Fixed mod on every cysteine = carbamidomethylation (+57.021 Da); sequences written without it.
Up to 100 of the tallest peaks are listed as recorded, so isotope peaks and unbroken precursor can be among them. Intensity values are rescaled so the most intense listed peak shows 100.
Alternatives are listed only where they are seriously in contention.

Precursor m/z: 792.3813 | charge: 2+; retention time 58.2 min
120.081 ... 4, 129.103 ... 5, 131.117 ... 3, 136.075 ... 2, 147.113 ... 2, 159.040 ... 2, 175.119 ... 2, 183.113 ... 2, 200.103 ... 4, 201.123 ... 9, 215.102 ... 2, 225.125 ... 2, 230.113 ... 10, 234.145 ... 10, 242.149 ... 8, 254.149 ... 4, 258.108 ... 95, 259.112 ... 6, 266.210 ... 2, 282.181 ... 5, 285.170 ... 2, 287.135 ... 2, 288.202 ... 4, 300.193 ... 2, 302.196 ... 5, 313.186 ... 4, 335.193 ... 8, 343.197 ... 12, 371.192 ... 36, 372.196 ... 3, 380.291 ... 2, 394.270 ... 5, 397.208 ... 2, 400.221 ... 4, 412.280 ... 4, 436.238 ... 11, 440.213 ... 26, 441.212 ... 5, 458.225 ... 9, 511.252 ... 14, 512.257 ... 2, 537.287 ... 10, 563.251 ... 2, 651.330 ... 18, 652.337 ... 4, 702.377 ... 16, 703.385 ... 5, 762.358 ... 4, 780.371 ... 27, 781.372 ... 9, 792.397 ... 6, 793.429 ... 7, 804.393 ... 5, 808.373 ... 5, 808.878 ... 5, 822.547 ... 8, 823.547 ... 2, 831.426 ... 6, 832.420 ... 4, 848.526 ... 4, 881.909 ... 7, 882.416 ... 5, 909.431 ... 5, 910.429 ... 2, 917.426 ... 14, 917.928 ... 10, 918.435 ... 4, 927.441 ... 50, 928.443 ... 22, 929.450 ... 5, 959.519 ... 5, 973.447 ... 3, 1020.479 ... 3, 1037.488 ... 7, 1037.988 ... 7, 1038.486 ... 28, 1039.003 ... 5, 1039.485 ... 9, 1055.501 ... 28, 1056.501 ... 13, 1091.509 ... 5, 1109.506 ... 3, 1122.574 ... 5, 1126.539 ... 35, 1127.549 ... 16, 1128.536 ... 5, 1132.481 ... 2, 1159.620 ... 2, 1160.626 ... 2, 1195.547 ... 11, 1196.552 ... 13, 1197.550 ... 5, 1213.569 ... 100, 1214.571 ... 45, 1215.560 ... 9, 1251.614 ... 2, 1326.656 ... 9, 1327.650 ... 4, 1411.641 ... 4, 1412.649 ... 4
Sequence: (+43.01)-DVISAQFENTTTSK
Assignment confidence: 99%
Not ruled out: n/a
PTMs: carbamylation on the N-terminus; Calculated monoisotopic mass: 1582.7475 Da; Explained intensity: 72%; Taxon: Homo sapiens; Residues whose order the peaks leave open: none
Interpreted peaks: imm(F) = 120.081; y1-H2O = 129.103; y1 = 147.113; b1 = 159.040; internal-IS-H2O = 183.113; internal-AQ = 200.103; internal-IS = 201.123; a2 = 230.113; y2 = 234.145; b2 = 258.108; b2 iso1 = 259.112; internal-VIS-H2O = 282.181; internal-SAQ = 287.135; internal-VIS = 300.193; y3 = 335.193; a3 = 343.197; b3 = 371.192; b3 iso1 = 372.196; internal-ISAQ = 400.221; y4 = 436.238; b4-H2O = 440.213; b4 = 458.225; b5-H2O = 511.252; b5-H2O iso1 = 512.257; y5 = 537.287; y6 = 651.330; y6 iso1 = 652.337; y7-H2O = 762.358; y7 = 780.371; y7 iso1 = 781.372; b7 = 804.393; y8-H2O = 909.431; y8-H2O iso1 = 910.429; y8 = 927.441; y8 iso1 = 928.443; y8 iso2 = 929.450; y9-H2O = 1037.488; y9 = 1055.501; y9 iso1 = 1056.501; y10-NH3 = 1109.506; y10 = 1126.539; y10 iso1 = 1127.549; y11-NH3 = 1196.552; y11-NH3 iso1 = 1197.550; y11 = 1213.569; y11 iso1 = 1214.571; y12 = 1326.656; y12 iso1 = 1327.650

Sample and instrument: The material is from Homo sapiens. Experimental condition: strain: U2OS; treatment: hydroxyurea; time: 24 h; extract: His10-SUMO-2 conjugate purification (denaturing). enzyme=trypsin. The data were collected using HCD fragmentation.